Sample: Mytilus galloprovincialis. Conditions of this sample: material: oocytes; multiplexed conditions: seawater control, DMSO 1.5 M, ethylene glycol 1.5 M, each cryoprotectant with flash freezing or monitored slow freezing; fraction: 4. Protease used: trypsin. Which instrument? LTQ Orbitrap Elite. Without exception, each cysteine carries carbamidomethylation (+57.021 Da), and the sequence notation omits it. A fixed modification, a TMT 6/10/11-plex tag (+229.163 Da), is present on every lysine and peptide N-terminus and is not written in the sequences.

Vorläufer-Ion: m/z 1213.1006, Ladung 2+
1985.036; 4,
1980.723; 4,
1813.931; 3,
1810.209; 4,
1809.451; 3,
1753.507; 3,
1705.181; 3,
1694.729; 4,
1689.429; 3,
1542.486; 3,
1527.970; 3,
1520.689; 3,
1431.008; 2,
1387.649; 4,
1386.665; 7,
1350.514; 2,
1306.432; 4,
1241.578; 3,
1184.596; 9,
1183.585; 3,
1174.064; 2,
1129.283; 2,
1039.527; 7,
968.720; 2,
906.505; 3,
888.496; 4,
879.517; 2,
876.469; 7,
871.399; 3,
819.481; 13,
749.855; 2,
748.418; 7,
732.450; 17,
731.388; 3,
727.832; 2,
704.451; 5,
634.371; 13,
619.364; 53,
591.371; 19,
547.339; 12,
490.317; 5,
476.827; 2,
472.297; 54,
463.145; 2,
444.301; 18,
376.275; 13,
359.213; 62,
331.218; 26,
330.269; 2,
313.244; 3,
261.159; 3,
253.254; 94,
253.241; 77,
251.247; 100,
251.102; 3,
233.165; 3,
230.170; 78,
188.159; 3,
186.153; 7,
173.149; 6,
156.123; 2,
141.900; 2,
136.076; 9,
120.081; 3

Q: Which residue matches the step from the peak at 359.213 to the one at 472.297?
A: The peaks are 113.084 apart, matching leucine or isoleucine (L/I) with residue mass 113.084.

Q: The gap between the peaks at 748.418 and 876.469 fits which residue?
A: Difference 128.051, in line with glutamine (Q) (residue mass 128.059).

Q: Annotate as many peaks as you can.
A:
376.275  y1
490.317  y2
547.339  y3
634.371  y4
748.418  y5
876.469  y6
1039.527  y7
1241.578  y9
359.213  b1
472.297  b2
619.364  b3
732.450  b4
819.481  b5
906.505  b6
1184.596  b8
1386.665  b10
731.388  y5-NH3
888.496  b6-H2O
331.218  a1
444.301  a2
591.371  a3
704.451  a4
233.165  int. LF-CO
251.102  int. SY
261.159  int. LF
120.081  immonium F
136.076  immonium Y
230.170  intact tag

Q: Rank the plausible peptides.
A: {"ELFISSYDSDYQNSGNK": 0.99}

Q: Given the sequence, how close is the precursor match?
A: Expected m/z 1213.0998; deviation +0.6 ppm.

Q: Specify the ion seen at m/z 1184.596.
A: For m/z 1184.596, the assignment is b8: the first 8 residues (ELFISSYD), charge 1+.

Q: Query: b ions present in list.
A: b1, b2, b3, b4, b5, b6, b8 and b10.